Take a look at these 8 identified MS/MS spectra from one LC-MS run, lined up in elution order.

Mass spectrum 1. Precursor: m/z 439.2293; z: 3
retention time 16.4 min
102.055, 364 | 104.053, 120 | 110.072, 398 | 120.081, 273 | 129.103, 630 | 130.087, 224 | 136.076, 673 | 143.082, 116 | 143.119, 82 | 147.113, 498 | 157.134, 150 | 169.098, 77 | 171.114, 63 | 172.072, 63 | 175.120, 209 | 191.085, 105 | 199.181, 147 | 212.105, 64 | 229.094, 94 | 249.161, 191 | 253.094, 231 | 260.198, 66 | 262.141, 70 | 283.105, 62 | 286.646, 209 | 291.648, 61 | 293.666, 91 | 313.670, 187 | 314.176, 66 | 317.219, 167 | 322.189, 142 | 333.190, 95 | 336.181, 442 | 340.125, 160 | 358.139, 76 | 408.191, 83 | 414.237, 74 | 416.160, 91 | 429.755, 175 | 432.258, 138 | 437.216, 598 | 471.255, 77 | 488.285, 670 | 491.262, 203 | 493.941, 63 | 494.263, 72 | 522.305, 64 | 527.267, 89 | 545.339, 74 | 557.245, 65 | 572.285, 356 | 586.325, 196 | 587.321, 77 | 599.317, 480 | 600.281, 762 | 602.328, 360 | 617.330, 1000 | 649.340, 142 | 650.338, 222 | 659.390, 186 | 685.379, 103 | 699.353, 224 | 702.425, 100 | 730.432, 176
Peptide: AIHDYVEGNGLK
P(correct): 0.99
Close rivals: -
Modified residues: none; Monoisotopic mass: 1314.6568 Da; Matched intensity: 61%; Cleavages seen: 8 of 11; Protein match: Glutamate--tRNA ligase (gltX, Q728Q1); Residues: 409-420; Stretches of unproven order: A1-H3, G8-N9
Fragment ions: 102.06 -> immonium E, 110.07 -> immonium H, 129.10 -> y1-18, 130.09 -> y1-17, 136.08 -> immonium Y, 143.12 -> int(GL-28), 147.11 -> y1, 157.13 -> a2, 171.11 -> int(GL), 172.07 -> int(GN), 229.09 -> int(GNG), 253.09 -> int(HD), 260.20 -> y2, 317.22 -> y3, 322.19 -> b3, 358.14 -> int(EGNG), 414.24 -> y4-17, 416.16 -> int(HDY), 437.22 -> b4, 471.26 -> y5-17, 488.29 -> y5, 572.29 -> a5, 599.32 -> y6-18, 600.28 -> b5, 617.33 -> y6, 699.35 -> b6

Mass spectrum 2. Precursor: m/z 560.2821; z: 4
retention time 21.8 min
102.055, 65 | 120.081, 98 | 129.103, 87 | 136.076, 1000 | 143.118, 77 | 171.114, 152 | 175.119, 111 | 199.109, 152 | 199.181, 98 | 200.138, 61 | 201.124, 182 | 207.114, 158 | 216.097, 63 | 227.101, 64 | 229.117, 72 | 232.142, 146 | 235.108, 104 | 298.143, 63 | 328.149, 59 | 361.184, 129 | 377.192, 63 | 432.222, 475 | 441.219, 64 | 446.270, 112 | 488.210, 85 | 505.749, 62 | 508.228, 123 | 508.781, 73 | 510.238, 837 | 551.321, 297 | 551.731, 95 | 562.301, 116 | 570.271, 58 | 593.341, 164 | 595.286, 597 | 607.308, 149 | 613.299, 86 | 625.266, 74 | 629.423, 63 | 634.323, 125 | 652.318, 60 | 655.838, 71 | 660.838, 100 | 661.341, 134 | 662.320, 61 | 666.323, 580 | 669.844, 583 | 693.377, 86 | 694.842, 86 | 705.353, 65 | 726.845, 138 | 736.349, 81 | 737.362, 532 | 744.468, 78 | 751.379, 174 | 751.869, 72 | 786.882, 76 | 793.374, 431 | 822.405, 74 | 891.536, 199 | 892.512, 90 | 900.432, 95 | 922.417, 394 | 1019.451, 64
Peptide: TRDDHSKVISQAYAAYAEGR
P(correct): 0.99
Close rivals: -
Modified residues: none; Monoisotopic mass: 2237.0825 Da; Matched intensity: 52%; Cleavages seen: 11 of 19; Protein match: A-type ATP synthase subunit B (atpB, Q6LYE6); Residues: 366-385; Stretches of unproven order: T1-D4, S6-Q11
Fragment ions: 102.06 -> immonium E, 136.08 -> immonium Y, 175.12 -> y1, 201.12 -> int(IS), 207.11 -> int(AY-28), 216.10 -> int(SQ), 232.14 -> y2, 235.11 -> int(AY), 298.14 -> y5^2+, 361.18 -> y3, 432.22 -> y4, 488.21 -> b4, 595.29 -> y5, 625.27 -> b5, 634.32 -> b11^2+, 660.84 -> b12-18^2+, 661.34 -> b12-17^2+, 666.32 -> y6, 669.84 -> b12^2+, 737.36 -> y7, 751.38 -> b13^2+, 786.88 -> b14^2+, 822.41 -> b15^2+, 900.43 -> y8
Likely co-fragmented peptide: TPEGEVMAMR (2+, m/z 560.76): 199.11 -> b2, 328.15 -> b3, 607.31 -> y5, 736.35 -> y6, 793.37 -> y7, 922.42 -> y8

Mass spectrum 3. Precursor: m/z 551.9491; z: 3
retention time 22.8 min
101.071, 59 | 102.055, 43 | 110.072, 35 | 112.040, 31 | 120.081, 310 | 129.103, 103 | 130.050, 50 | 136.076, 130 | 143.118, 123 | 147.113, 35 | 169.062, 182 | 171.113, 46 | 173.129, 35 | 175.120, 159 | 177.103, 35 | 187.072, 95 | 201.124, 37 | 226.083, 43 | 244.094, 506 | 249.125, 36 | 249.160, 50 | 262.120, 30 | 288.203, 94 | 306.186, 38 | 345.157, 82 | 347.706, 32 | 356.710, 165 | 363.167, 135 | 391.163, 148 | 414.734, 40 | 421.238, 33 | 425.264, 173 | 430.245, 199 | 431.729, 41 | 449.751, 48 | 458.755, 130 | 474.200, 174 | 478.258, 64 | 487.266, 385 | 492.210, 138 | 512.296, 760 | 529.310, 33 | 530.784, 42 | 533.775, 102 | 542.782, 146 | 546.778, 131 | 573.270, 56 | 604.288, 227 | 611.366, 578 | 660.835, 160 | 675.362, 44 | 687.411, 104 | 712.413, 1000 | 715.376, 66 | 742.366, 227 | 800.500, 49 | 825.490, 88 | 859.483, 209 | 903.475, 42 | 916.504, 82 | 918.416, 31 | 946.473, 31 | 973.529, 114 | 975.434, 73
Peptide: AVYIDTEGTFRPER
P(correct): 0.90
Close rivals: -
Modified residues: none; Monoisotopic mass: 1652.8158 Da; Matched intensity: 19%; Cleavages seen: 6 of 13; Protein match: DNA repair and recombination protein RadA (radA, P0CW59); Residues: 145-158; Stretches of unproven order: A1-V2, T6-E7, G8-E13
Fragment ions: 102.06 -> immonium E, 120.08 -> immonium F, 136.08 -> immonium Y, 143.12 -> a2, 171.11 -> b2, 175.12 -> y1, 306.19 -> a3, 431.73 -> y7^2+, 546.78 -> y9^2+, 604.29 -> y10^2+, 660.84 -> y11^2+, 742.37 -> y12^2+

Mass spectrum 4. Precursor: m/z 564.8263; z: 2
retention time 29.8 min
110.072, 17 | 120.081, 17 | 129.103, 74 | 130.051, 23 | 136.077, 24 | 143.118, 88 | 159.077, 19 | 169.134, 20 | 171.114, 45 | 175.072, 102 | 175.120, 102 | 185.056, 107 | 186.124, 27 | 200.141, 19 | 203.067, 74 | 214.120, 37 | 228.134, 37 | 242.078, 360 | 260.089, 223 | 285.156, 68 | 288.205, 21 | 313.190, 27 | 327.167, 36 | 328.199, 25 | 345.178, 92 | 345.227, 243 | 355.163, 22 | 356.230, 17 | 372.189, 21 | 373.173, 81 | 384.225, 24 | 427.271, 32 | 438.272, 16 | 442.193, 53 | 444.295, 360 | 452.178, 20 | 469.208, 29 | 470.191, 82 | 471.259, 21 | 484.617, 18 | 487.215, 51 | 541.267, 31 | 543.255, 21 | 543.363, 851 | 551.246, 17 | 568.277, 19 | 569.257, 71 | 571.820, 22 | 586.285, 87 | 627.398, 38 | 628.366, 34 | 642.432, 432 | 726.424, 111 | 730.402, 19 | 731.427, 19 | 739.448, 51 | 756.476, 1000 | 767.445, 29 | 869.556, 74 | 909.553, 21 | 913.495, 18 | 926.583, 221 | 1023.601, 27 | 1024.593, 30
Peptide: DSGLNVVVGLR
P(correct): 0.99
Close rivals: -
Modified residues: none; Monoisotopic mass: 1127.6299 Da; Matched intensity: 87%; Cleavages seen: 9 of 10; Protein match: Ketol-acid reductoisomerase (NADP(+)) (ilvC, Q6LZH4); Residues: 37-47; Stretches of unproven order: D1-S2
Fragment ions: 143.12 -> int(GL-28), 171.11 -> int(GL), 175.07 -> a2, 175.12 -> y1, 185.06 -> b2-18, 186.12 -> int(NV-28), 200.14 -> int(LN-28), 203.07 -> b2, 214.12 -> int(NV), 228.13 -> int(LN), 242.08 -> b3-18, 260.09 -> b3, 285.16 -> int(GLN), 288.21 -> y2, 313.19 -> int(NVV), 328.20 -> y3-17, 345.18 -> a4, 345.23 -> y3, 355.16 -> b4-18, 372.19 -> int(SGLN), 373.17 -> b4, 384.23 -> int(GLNV), 427.27 -> y4-17, 444.30 -> y4, 469.21 -> b5-18, 470.19 -> b5-17, 487.22 -> b5, 543.36 -> y5, 568.28 -> b6-18, 569.26 -> b6-17, 586.29 -> b6, 642.43 -> y6, 739.45 -> y7-17, 756.48 -> y7, 869.56 -> y8, 909.55 -> y9-17, 926.58 -> y9

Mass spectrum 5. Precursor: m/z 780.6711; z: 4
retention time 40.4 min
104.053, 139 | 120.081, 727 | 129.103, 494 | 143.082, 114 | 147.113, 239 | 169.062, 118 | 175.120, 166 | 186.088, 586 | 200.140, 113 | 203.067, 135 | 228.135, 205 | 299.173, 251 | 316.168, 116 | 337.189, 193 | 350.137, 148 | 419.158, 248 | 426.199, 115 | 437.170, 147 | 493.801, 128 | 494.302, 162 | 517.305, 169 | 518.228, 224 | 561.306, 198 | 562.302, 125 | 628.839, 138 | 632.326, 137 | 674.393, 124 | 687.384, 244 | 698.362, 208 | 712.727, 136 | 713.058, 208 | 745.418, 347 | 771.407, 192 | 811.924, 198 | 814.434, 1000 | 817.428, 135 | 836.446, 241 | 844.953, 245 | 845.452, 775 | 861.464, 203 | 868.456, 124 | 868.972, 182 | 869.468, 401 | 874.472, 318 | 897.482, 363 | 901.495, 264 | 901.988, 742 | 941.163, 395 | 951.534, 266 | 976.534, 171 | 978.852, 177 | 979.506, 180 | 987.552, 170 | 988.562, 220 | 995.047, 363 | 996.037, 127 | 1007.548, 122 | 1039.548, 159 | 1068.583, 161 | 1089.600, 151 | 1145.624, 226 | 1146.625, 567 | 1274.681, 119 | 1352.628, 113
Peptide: ANLMALNWKNEIVNIGSGKETSVNELFK
P(correct): 0.90
Close rivals: -
Modified residues: none; Monoisotopic mass: 3118.6121 Da; Matched intensity: 29%; Cleavages seen: 9 of 27; Protein match: UDP-glucose 4-epimerase related (MMP1090, Q6LYA1); Residues: 229-256; Stretches of unproven order: A1-N2, A5-K9, N10-I12, N14-I15, G16-T21, S22-F27
Fragment ions: 104.05 -> immonium M, 120.08 -> immonium F, 129.10 -> y1-18, 147.11 -> y1, 169.06 -> b2-17, 186.09 -> b2, 299.17 -> b3, 316.17 -> int(LMA), 698.36 -> y13^2+, 811.92 -> y15^2+, 836.45 -> y7, 861.46 -> y16^2+, 897.48 -> y24^3+, 941.16 -> y25^3+, 978.85 -> y26^3+, 1039.55 -> y19^2+

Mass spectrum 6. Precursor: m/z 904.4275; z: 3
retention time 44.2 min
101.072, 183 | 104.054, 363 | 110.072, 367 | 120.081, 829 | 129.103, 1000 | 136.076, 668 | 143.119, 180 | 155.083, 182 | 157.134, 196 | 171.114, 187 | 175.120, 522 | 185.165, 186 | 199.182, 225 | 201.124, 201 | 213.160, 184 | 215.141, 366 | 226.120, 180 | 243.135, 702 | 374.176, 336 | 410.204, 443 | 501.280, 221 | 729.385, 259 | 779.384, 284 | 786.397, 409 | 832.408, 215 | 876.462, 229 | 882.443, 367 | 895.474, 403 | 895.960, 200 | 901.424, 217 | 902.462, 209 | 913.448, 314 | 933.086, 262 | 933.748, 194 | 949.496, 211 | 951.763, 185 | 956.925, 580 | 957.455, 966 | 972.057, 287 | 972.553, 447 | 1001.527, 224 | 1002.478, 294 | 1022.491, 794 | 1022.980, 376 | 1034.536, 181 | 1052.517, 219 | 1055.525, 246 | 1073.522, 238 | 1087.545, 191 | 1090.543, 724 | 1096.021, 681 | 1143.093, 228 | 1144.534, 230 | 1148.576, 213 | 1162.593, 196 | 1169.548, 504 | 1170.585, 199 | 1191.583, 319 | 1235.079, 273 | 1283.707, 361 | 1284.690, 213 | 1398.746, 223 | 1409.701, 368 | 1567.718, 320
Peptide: LEMFFMSGADAGKFTEAVKEMTDR
P(correct): 0.90
Close rivals: -
Modified residues: none; Monoisotopic mass: 2710.2441 Da; Matched intensity: 28%; Cleavages seen: 8 of 23; Protein match: F420-non-reducing hydrogenase vhu iron-sulfur subunit D (vhuD, Q6LWL3); Residues: 100-123; Stretches of unproven order: L1-E2, M6-S7, G8-E16, A17-V18, K19-D23
Fragment ions: 104.05 -> immonium M, 120.08 -> immonium F, 175.12 -> y1, 215.14 -> a2, 243.14 -> b2, 374.18 -> b3, 779.38 -> y6, 913.45 -> y17^2+, 949.50 -> y8, 1022.49 -> y19^2+, 1096.02 -> y20^2+, 1169.55 -> y21^2+, 1235.08 -> y22^2+

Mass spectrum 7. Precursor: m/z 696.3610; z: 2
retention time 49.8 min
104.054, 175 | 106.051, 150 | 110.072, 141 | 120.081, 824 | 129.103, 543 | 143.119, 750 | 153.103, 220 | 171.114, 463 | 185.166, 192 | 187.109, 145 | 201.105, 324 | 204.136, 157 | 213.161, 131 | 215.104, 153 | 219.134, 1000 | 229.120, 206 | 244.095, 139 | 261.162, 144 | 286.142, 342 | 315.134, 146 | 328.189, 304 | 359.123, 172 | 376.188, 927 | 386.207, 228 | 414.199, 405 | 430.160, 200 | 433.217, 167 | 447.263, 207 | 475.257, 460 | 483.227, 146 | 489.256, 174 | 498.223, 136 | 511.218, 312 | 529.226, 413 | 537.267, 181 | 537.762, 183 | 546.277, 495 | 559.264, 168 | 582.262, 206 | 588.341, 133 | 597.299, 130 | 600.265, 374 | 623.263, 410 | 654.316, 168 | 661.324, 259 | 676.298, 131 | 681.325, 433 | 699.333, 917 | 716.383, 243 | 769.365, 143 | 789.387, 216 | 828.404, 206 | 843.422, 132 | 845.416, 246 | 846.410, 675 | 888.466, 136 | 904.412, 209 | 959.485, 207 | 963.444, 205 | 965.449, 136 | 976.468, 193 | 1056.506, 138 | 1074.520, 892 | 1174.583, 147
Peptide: GLDGADAVFLDVIS
P(correct): 0.99
Close rivals: -
Modified residues: none; Monoisotopic mass: 1390.6980 Da; Matched intensity: 64%; Cleavages seen: 11 of 13; Protein match: DNA-binding protein (DVU_2251, Q729U7); Residues: 173-186; Stretches of unproven order: G1-L2, G4-A5
Fragment ions: 106.05 -> y1, 120.08 -> immonium F, 143.12 -> a2, 153.10 -> b2-18, 171.11 -> b2, 185.17 -> int(VI-28), 187.11 -> int(DV-28), 213.16 -> int(VI), 215.10 -> int(DV), 219.13 -> y2, 229.12 -> int(LD), 244.10 -> int(DGA), 261.16 -> int(FL), 286.14 -> b3, 328.19 -> int(LDV), 359.12 -> int(DGAD), 376.19 -> int(FLD), 386.21 -> a5, 414.20 -> b5, 475.26 -> int(VFLD), 511.22 -> b6-18, 529.23 -> b6, 582.26 -> b7-18, 600.27 -> b7, 681.33 -> b8-18, 699.33 -> b8, 828.40 -> b9-18, 846.41 -> b9, 959.49 -> b10, 1056.51 -> b11-18, 1074.52 -> b11
Likely co-fragmented peptide: M[+15.9949]FGRDPKDPFSEIFKVFGMGVPMEGLGGPMGK (5+, m/z 695.75): 204.14 -> y2, 546.28 -> y6, 623.26 -> b5, 716.38 -> y8, 963.44 -> b8, 976.47 -> y10

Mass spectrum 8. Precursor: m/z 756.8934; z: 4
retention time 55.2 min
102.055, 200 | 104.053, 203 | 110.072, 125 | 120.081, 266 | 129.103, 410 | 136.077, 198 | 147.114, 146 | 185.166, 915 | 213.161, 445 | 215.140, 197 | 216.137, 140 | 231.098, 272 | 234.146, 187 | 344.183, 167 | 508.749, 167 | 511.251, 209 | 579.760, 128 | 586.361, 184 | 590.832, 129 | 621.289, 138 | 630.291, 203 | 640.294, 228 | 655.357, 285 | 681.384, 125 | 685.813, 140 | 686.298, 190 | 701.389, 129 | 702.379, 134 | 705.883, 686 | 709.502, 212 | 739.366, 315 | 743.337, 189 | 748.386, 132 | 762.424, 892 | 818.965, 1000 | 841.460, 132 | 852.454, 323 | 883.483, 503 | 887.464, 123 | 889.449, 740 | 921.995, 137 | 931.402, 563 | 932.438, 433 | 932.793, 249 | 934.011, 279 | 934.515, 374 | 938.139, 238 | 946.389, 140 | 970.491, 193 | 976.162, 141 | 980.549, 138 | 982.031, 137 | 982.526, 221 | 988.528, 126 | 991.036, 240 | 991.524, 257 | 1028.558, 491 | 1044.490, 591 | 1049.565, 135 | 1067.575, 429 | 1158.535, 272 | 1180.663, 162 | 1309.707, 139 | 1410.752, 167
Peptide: VLYDHDMGLNTEILTEISKLVENYSK
P(correct): 0.99
Close rivals: -
Modified residues: none; Monoisotopic mass: 3023.5162 Da; Matched intensity: 76%; Cleavages seen: 19 of 25; Protein match: 2-oxosuberate synthase, first step (aksA, Q6M0W5); Residues: 256-281; Stretches of unproven order: V1-L2, Y3-D6, M7-G8, N23-Y24
Fragment ions: 102.06 -> immonium E, 104.05 -> immonium M, 110.07 -> immonium H, 129.10 -> y1-18, 136.08 -> immonium Y, 147.11 -> y1, 185.17 -> a2, 213.16 -> b2, 215.14 -> int(LT), 216.14 -> y2-18, 231.10 -> int(TE), 234.15 -> y2, 344.18 -> int(TEI), 511.25 -> y4, 579.76 -> b10^2+, 590.83 -> y10^2+, 621.29 -> b11-18^2+, 630.29 -> b11^2+, 640.29 -> y5, 655.36 -> y11^2+, 685.81 -> b12-18^2+, 686.30 -> b12-17^2+, 705.88 -> y12^2+, 739.37 -> y6, 743.34 -> b6, 762.42 -> y13^2+, 818.97 -> y14^2+, 852.45 -> y7, 883.48 -> y15^2+, 931.40 -> b8, 934.01 -> y16^2+, 934.52 -> y16^2+ isotope, 938.14 -> y24^3+, 970.49 -> b17-18^2+, 980.55 -> y8, 982.03 -> y17-18^2+, 982.53 -> y17-17^2+, 991.04 -> y17^2+, 1044.49 -> b9, 1049.57 -> y9-18, 1067.58 -> y9, 1158.54 -> b10, 1180.66 -> y10, 1309.71 -> y11, 1410.75 -> y12
Likely co-fragmented peptide: KAAVILISDGEANVGMDPVTAAK (3+, m/z 757.41): 586.36 -> y6, 701.39 -> y7, 709.50 -> b7, 889.45 -> y9

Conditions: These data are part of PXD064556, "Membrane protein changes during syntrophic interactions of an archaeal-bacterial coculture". Species listed for the study: Nitratidesulfovibrio vulgaris str. Hildenborough and Methanococcus maripaludis S2. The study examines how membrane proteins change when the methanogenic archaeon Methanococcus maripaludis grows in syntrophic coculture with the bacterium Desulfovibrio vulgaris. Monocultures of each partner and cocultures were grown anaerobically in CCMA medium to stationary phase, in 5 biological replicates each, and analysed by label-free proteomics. Enzymatic digestion was performed using trypsin. Fragmentation: HCD; instrument: Orbitrap Exploris 480.